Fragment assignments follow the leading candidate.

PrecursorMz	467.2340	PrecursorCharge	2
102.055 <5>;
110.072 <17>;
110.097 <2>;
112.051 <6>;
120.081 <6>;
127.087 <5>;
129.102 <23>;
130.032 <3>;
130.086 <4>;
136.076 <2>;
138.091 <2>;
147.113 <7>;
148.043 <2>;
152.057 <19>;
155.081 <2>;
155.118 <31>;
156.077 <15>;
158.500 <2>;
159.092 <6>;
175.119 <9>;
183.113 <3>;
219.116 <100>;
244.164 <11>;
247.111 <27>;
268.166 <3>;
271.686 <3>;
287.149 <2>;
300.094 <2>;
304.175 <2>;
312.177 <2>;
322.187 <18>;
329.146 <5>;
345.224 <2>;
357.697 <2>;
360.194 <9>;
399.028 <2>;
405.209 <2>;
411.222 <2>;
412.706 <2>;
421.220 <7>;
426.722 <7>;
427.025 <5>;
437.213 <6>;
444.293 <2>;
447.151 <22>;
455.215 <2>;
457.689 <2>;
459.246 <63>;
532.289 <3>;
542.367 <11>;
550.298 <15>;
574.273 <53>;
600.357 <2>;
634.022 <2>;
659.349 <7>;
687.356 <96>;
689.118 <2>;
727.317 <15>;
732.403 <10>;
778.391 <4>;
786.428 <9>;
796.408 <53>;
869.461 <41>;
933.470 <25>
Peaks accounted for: 110.072 = imm H; 120.081 = imm F; 156.077 = y1; 183.113 = b2-64; 219.116 = a2; 247.111 = b2; 304.175 = int FR; 312.177 = y2; 360.194 = b3; 411.222 = b4-64; 459.246 = y3; 532.289 = int IDFR; 574.273 = y4; 687.356 = y5; 778.391 = b6; 786.428 = y6
Top hit: M[Oxidation]VIDFRH
Estimated confidence: very high, 99%
Could also be: n/a
PTMs: oxidation on M1
Formula: C41H64N12O11S
Calculated monoisotopic mass: 932.4538 Da
Bond coverage: 6 of 6
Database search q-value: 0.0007
From protein: Alcohol dehydrogenase, propanol-preferring (adhP, P39451)
Species: Escherichia coli

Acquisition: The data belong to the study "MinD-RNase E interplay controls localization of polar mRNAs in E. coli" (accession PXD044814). Taxon: Escherichia coli. Recorded for this sample: strain: chi1488 (minicell-producing); material: minicells (cell poles); extract: anti-GFP pull-down of MS2-GFP-bound RNA, on-bead tryptic digest. Digest: trypsin. Measured on Q Exactive Plus. Where isotope peaks gave a fragment's charge, it was converted to its singly charged m/z.